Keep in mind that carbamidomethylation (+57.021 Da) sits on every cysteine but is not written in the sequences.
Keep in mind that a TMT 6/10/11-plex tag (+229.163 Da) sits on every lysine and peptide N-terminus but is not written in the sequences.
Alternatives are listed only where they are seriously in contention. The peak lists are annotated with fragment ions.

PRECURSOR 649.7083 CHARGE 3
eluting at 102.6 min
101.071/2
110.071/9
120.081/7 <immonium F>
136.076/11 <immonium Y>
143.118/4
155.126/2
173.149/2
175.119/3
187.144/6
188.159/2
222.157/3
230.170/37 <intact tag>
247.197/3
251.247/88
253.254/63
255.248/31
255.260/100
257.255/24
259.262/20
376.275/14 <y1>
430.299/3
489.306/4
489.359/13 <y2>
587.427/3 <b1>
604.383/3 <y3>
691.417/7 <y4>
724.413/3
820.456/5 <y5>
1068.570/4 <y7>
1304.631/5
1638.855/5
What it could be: {"KYEFTESDLK": "good"}
Modifications: only the fixed ones; Chemical formula: C81[13C]12H146N15[15N]3O26; Calculated mass: 1946.0969 Da; Matched intensity: 22%; Backbone bonds with an ion: 7 of 9; Source protein: Dynein heavy chain 1, cytosolic (MGAL_10B028898, A0A8B6BRE7); Residues: 2303-2312; Species: Mytilus galloprovincialis; Neutral mass: 1946.103 Da

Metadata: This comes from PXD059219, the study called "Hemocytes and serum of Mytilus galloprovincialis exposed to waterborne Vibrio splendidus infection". The specimen is from Mytilus galloprovincialis. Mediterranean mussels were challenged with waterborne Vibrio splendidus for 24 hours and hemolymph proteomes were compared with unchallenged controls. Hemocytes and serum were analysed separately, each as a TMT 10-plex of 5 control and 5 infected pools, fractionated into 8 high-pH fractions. Recorded for this sample: run type: fraction series; material: hemocytes; tmt mix: 5 control and 5 Vibrio splendidus infected pools; fraction: high pH fraction 5. For digestion, trypsin was used. Recorded on LTQ Orbitrap Elite.